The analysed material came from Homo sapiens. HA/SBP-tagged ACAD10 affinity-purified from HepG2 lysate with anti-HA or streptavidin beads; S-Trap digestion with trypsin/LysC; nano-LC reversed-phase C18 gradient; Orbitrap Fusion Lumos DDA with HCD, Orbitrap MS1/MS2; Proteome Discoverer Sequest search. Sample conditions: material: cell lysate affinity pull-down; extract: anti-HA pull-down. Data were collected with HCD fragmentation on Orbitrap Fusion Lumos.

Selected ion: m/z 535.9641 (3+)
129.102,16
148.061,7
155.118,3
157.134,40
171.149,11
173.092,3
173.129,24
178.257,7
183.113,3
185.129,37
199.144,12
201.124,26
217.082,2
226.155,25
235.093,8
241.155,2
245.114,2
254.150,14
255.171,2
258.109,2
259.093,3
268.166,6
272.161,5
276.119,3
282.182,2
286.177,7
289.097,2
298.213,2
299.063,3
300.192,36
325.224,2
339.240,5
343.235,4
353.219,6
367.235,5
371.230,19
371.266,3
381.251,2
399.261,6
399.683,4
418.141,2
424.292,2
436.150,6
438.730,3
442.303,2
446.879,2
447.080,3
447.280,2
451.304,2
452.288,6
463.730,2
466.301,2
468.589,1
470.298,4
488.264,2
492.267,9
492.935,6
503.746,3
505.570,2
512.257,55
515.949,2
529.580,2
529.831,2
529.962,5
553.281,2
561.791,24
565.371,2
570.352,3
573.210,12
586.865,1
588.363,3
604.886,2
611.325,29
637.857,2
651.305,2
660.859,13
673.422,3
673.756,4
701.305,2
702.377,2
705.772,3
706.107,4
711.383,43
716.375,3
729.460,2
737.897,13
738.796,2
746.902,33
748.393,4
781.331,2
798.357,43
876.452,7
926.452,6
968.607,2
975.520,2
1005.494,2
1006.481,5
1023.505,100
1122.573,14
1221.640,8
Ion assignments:
m/z 148.061: y1 +E
m/z 276.119: y2 +Q
m/z 436.150: y3 +C[Carbamidomethyl]
m/z 573.210: y4 +H
m/z 701.305: y5 +K
m/z 798.357: y6 +P
m/z 399.683: y6++
m/z 926.452: y7 +K
m/z 463.730: y7++
m/z 1023.505: y8 +P
m/z 512.257: y8++
m/z 1122.573: y9 +V
m/z 561.791: y9++
m/z 1221.640: y10 +V
m/z 611.325: y10++
m/z 660.859: y11++ +V
m/z 711.383: y12++ +T
m/z 746.902: y13++ +A
m/z 185.129: b2 +IA
m/z 286.177: b3 +T
m/z 258.109: y2-H2O
m/z 259.093: y2-NH3
m/z 418.141: y3-H2O
m/z 781.331: y6-NH3
m/z 1005.494: y8-H2O
m/z 1006.481: y8-NH3
m/z 503.746: y8-NH3++
m/z 553.281: y9-NH3++
m/z 702.377: y12-H2O++
m/z 737.897: y13-H2O++
m/z 268.166: b3-H2O
m/z 367.235: b4-H2O
m/z 466.301: b5-H2O
m/z 565.371: b6-H2O
m/z 157.134: a2
m/z 529.962: precursor-H2O+++
m/z 171.149: internal-VV-CO
m/z 173.092: internal-AT
m/z 173.129: internal-TV-CO
m/z 183.113: internal-TV-H2O
m/z 199.144: internal-VV
m/z 201.124: internal-TV
m/z 226.155: internal-PK
m/z 254.150: internal-ATV-H2O
m/z 272.161: internal-ATV
m/z 282.182: internal-TVV-H2O
m/z 289.097: internal-C[Carbamidomethyl]Q
m/z 298.213: internal-VVV
m/z 300.192: internal-TVV
m/z 325.224: internal-VPK
m/z 371.230: internal-ATVV
m/z 399.261: internal-TVVV
m/z 424.292: internal-VVPK
m/z 451.304: internal-PKPK
m/z 588.363: internal-PKPKH
m/z 651.305: internal-PKHC[Carbamidomethyl]Q
m/z 748.393: internal-PKPKHC[Carbamidomethyl]
Proposed peptide: IATVVVPKPKHC[Carbamidomethyl]QE
Estimated confidence: 0.99
PTMs: carbamidomethylation on C12; Chemical formula: C71H120N20O20S; Error: -0.2 ppm; Intensity explained: 83%; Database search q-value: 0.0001; Taxon: Homo sapiens; Neutral mass: 1604.870 Da; Residues the ladder does not order: none